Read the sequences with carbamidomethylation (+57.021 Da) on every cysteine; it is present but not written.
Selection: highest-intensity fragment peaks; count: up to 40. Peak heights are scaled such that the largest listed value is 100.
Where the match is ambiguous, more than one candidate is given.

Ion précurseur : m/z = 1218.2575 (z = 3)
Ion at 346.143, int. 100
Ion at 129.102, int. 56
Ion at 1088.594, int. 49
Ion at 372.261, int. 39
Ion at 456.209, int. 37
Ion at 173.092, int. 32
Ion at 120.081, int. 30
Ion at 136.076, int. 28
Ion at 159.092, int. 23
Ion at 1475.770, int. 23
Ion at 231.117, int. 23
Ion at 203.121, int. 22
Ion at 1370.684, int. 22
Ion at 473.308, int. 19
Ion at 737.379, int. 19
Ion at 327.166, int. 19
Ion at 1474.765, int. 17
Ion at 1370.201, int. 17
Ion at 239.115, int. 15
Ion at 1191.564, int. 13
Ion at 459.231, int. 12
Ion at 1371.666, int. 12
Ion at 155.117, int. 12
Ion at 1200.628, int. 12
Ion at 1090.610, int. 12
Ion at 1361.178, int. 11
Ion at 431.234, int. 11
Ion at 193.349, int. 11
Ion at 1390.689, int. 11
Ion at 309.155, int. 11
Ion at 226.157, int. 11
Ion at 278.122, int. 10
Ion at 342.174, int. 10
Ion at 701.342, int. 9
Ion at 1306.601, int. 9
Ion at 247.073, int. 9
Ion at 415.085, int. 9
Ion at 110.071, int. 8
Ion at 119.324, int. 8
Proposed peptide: VMDLPTQEPALGTTCYASGWGSIEPEEFLTPKK
Est. probability: 60%
Runners-up: something unlisted 40%
Neutral mass: 3651.751 Da
Matched peaks: 346.143 [b3+]; 129.102 [y1-H2O+]; 1088.594 [y9+]; 372.261 [y3+]; 456.209 [int PTQE]; 120.081 [immonium F]; 136.076 [immonium Y]; 159.092 [immonium W]; 1475.770 [y13+ iso1]; 231.117 [b2+]; 203.121 [a2+]; 473.308 [y4+]; 327.166 [int PTQ]; 1474.765 [y13+]; 459.231 [b4+]; 1200.628 [y10-NH3+]; 1361.178 [y25-H2O++]; 431.234 [a4+]; 309.155 [int PTQ-H2O]; 226.157 [int PK]; 247.073 [int MD]

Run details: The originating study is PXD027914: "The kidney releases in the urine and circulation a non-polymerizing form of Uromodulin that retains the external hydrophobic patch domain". Organism of origin: Homo sapiens. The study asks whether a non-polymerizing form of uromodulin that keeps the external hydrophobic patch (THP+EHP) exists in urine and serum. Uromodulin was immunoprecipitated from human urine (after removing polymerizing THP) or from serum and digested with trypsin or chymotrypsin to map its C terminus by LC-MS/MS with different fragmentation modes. Sample details: material: urine; method: Orbitrap Exploris 480, FAIMS 3 compensation voltages, 180 min gradient. The protease here was trypsin. These are HCD spectra.